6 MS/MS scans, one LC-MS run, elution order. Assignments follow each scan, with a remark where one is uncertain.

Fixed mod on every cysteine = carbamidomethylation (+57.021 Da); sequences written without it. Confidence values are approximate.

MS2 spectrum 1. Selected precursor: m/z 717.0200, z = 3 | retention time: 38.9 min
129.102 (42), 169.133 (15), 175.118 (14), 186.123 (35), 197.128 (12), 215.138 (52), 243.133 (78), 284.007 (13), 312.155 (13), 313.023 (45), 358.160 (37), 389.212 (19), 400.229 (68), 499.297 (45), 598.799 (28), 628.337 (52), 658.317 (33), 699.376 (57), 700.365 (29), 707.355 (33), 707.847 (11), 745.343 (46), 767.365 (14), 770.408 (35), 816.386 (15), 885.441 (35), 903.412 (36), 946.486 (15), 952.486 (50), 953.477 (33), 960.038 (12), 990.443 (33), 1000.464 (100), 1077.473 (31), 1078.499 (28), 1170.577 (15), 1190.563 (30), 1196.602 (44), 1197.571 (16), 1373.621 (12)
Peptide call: GKPN[+0.9840]IGQEQPVDDAAEVPQR
Est. probability: 0.40
Lower-ranked matches: GKPNIGQEQ[+0.9840]PVDDAAEVPQR (0.25); GKPNIGQ[+0.9840]EQPVDDAAEVPQR (0.25)
The site of the modification is ambiguous.
Identified fragments for the leading candidate: 175.118 y1 | 400.229 y3 | 499.297 y4 | 628.337 y5 | 699.376 y6 | 770.408 y7 | 885.441 y8 | 1000.464 y9 | 1196.602 y11 | 598.799 y11 2+ | 186.123 b2 | 953.477 b9 | 169.133 internal PV-CO | 197.128 internal PV | 312.155 internal PVD

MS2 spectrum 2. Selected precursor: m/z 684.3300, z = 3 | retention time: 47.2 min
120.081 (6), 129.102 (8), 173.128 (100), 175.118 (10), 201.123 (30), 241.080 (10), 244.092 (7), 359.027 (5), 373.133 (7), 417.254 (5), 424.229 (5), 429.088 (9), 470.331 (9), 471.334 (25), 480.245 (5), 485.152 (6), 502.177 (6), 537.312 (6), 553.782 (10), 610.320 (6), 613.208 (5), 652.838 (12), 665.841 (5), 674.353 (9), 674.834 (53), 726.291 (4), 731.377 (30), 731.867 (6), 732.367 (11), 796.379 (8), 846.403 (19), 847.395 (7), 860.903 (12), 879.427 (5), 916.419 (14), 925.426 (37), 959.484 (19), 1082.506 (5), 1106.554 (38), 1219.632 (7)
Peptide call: TVEEEDQIFLDGQENKR at M+1
Est. probability: 0.90
Order not fixed by the main ion series: T1-V2, D6-Q7, Q13-E14, N15-K16
Identified fragments: 175.118 y1 | 417.254 y3 | 674.353 y5 | 731.377 y6 | 846.403 y7 | 959.484 y8 | 480.245 y8 2+ | 1106.554 y9 | 553.782 y9 2+ | 1219.632 y10 | 610.320 y10 2+ | 731.867 y12 2+ | 796.379 y13 2+ | 860.903 y14 2+ | 925.426 y15 2+ | 201.123 b2 | 665.841 y11-NH3 2+ | 916.419 y15-H2O 2+ | 173.128 a2 | 244.092 internal DQ | 373.133 internal EDQ | 502.177 internal EEDQ | 120.081 immonium F | 732.367 y12 2+ isotope

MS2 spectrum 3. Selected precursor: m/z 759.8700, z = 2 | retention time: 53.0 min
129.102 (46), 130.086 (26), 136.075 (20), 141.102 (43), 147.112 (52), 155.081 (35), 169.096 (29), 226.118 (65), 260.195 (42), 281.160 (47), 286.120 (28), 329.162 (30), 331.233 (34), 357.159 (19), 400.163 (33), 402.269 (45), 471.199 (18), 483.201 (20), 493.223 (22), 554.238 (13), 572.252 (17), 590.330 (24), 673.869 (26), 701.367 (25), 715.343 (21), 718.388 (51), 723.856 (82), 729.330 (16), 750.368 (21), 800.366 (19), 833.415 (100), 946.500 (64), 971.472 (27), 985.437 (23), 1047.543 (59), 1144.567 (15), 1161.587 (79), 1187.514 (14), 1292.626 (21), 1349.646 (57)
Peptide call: APGMNTIDQGMAALK at M+1
Est. probability: 0.90
Order not fixed by the main ion series: none
Identified fragments: 147.112 y1 | 260.195 y2 | 331.233 y3 | 402.269 y4 | 590.330 y6 | 718.388 y7 | 833.415 y8 | 946.500 y9 | 1047.543 y10 | 1161.587 y11 | 1292.626 y12 | 1349.646 y13 | 723.856 y14 2+ | 169.096 b2 | 226.118 b3 | 357.159 b4 | 471.199 b5 | 572.252 b6 | 800.366 b8 | 985.437 b10 | 1187.514 b12 | 129.102 y1-H2O | 130.086 y1-NH3 | 701.367 y7-NH3 | 1144.567 y11-NH3 | 715.343 y14-NH3 2+ | 554.238 b6-H2O | 141.102 a2 | 329.162 a4 | 750.368 parent-H2O 2+ | 155.081 internal PG | 286.120 internal PGM | 400.163 internal PGMN

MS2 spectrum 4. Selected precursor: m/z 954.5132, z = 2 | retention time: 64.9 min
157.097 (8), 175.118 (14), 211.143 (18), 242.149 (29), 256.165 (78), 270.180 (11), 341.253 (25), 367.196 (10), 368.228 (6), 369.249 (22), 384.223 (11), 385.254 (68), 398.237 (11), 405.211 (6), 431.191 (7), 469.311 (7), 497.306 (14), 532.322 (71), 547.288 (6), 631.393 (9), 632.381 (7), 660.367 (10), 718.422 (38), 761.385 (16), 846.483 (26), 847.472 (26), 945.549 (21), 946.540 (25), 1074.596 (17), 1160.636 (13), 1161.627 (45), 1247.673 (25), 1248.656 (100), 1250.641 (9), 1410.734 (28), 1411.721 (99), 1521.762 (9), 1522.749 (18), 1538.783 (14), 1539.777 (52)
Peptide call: VGVIQYSSQ[+0.9840]VQSVFPLR
Est. probability: 0.85
Lower-ranked matches: VGVIQYSSQVQ[+0.9840]SVFPLR (0.15)
The site of the modification is ambiguous.
Precursor error: -1.8 ppm
Order not fixed by the main ion series: V1-G2, P15-L16
Identified fragments for the leading candidate: 175.118 y1 | 385.254 y3 | 532.322 y4 | 631.393 y5 | 718.422 y6 | 846.483 y7 | 945.549 y8 | 1074.596 y9 | 1161.627 y10 | 1248.656 y11 | 1411.721 y12 | 1539.777 y13 | 157.097 b2 | 256.165 b3 | 369.249 b4 | 497.306 b5 | 660.367 b6 | 368.228 y3-NH3 | 1521.762 y13-H2O | 1522.749 y13-NH3 | 761.385 y13-H2O 2+ | 341.253 a4 | 469.311 a5 | 211.143 internal PL | 242.149 internal IQ | 270.180 internal GVI | 398.237 internal GVIQ | 405.211 internal IQY

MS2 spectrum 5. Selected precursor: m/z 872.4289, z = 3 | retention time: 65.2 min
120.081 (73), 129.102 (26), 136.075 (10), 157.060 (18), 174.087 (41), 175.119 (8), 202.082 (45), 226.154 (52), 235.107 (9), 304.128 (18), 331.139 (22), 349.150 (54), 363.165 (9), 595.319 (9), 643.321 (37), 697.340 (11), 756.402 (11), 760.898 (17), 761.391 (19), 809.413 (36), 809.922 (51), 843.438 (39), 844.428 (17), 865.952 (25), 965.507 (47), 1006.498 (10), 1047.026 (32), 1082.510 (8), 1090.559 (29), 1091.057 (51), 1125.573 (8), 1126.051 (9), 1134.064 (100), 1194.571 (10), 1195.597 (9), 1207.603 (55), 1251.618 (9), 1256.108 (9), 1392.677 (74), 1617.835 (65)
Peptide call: NSFSSYAQLPKPTSTYSLSSFFR
Est. probability: 0.99
Precursor error: -2.1 ppm
Order not fixed by the main ion series: N1-S2, A7-Q8, P12-T13, S14-T15, S19-F22
Identified fragments: 175.119 y1 | 643.321 y5 | 756.402 y6 | 843.438 y7 | 1006.498 y8 | 1194.571 y10 | 1392.677 y12 | 760.898 y13 2+ | 1617.835 y14 | 809.413 y14 2+ | 865.952 y15 2+ | 965.507 y17 2+ | 1047.026 y18 2+ | 1090.559 y19 2+ | 1134.064 y20 2+ | 1207.603 y21 2+ | 202.082 b2 | 349.150 b3 | 1125.573 y20-NH3 2+ | 331.139 b3-H2O | 174.087 a2 | 226.154 internal PK | 235.107 internal SF | 363.165 internal YAQ | 120.081 immonium F | 136.075 immonium Y | 809.922 y14 2+ isotope | 1091.057 y19 2+ isotope

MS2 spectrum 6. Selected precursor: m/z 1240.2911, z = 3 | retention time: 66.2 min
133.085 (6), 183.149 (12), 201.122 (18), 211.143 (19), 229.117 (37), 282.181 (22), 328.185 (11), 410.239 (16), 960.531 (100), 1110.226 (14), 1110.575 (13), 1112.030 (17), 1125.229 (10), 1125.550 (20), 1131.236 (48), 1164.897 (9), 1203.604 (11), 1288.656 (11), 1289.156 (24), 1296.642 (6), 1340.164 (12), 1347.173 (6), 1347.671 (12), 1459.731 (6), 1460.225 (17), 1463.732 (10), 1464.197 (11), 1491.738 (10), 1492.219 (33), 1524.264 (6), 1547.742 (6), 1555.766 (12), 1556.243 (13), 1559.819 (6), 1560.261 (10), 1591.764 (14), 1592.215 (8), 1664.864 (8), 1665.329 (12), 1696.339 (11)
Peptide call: DLVPLAQGTM[+15.9949]TGLAIQYAMNVAFSVAEGARPPEER
Est. probability: 0.50
Lower-ranked matches: DLVPLAQGTMTGLAIQYAM[+15.9949]NVAFSVAEGARPPEER (0.10)
The site of the modification is ambiguous.
Identified fragments for the leading candidate: 1203.604 y22 2+ | 1288.656 y24 2+ | 1491.738 y28 2+ | 1555.766 y29 2+ | 1696.339 y32 2+ | 1131.236 y32 3+ | 229.117 b2 | 328.185 b3 | 1459.731 y28-CH4SO 2+ | 1125.550 b11-H2O | 1296.642 b13-NH3 | 201.122 a2 | 282.181 internal PLA | 410.239 internal PLAQ | 1289.156 y24 2+ isotope | 1460.225 y28-CH4SO 2+ isotope

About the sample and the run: Sample origin: Homo sapiens. Digestion protease: trypsin. Which fragmentation method? HCD.